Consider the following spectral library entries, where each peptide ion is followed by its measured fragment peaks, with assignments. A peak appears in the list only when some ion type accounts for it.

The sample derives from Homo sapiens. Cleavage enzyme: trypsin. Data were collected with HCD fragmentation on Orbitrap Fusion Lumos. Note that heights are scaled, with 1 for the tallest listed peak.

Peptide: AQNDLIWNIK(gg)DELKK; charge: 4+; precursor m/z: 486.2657
159.091  1.000 "imm W"
183.076  0.107 "b2-NH3+"
200.102  0.263 "b2+"
230.077  0.132 "ND internal"
275.207  0.106 "y2+"
301.130  0.239 "WN internal"
343.161  0.201 "NDL internal"
388.290  0.117 "y3+"
412.149  0.116 "b4-NH3+"
429.173  0.439 "b4+"
494.296  0.263 "y7++"
514.265  0.202 "a5+"
524.246  0.099 "b5-H2O+"
525.236  0.187 "b5-NH3+"
542.258  0.459 "b5+"
542.803  0.156 "y8-NH3++"
551.319  0.428 "y8++"
600.303  0.103 "IK(gg)DE internal"
632.363  0.169 "y5+"
635.843  0.266 "y9-NH3++"
644.359  0.886 "y9++"
655.346  0.089 "b6+"
700.898  0.203 "y10++"
874.503  0.501 "y6+"
987.579  0.292 "y7+"
1101.626  0.209 "y8+"
Match confidence: 99%

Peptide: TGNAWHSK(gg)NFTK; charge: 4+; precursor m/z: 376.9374
129.102  1.000 "y1-H2O+"
130.086  0.555 "y1-NH3+"
131.081  0.319 "a2+"
141.065  0.209 "b2-H2O+"
147.112  0.679 "y1+"
159.076  0.313 "b2+"
159.091  0.735 "imm W"
230.150  0.211 "y2-H2O+"
248.161  0.716 "y2+"
395.230  0.311 "y3+"
488.256  0.282 "y7++"
509.272  0.357 "y4+"
838.440  0.270 "y6+"
Match confidence: 99%